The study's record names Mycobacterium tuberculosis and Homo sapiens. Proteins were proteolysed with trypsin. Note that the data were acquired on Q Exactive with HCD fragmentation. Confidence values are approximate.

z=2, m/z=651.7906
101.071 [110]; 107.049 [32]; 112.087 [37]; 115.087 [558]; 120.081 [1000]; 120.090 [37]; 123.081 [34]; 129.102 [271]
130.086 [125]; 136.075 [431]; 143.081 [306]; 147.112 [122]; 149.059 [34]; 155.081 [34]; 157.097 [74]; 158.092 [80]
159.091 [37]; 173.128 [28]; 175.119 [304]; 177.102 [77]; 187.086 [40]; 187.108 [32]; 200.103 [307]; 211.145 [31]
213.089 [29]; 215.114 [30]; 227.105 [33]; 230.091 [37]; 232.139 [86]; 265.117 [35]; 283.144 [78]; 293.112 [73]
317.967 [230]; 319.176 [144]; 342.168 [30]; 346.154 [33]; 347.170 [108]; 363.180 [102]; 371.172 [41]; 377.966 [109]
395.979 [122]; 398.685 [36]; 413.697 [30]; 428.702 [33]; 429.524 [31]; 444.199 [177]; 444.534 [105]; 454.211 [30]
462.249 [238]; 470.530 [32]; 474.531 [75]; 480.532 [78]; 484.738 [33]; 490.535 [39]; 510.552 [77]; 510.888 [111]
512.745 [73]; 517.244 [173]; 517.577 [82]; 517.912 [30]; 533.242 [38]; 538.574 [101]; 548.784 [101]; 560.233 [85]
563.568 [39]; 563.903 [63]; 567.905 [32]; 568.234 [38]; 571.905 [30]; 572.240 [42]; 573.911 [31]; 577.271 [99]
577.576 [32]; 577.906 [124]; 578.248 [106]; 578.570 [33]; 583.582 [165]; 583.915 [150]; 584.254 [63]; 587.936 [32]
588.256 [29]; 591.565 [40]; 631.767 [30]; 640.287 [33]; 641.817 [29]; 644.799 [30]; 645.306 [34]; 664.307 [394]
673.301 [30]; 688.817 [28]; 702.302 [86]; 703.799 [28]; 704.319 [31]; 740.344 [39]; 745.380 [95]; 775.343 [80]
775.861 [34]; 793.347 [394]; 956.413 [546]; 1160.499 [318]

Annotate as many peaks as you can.
175.119 y(1); 232.139 y(2); 363.180 y(3); 462.249 y(4); 577.271 y(5); 664.307 y(6); 793.347 y(7); 956.413 y(8); 1160.499 y(10); 143.081 b(1); 200.103 b(2); 347.170 b(3); 158.092 y(1)-NH3; 215.114 y(2)-NH3; 346.154 y(3)-NH3; 775.343 y(7)-H2O; 572.240 y(10)-NH3++; 115.087 a(1); 319.176 a(3); 265.117 int. YE-CO; 293.112 int. YE; 112.087 imm R-NH3; 120.081 imm F; 136.075 imm Y

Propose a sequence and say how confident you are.
[+43.0058]-VGFYESDVMGR
P(correct): 85%
Other candidates: none of these [15%]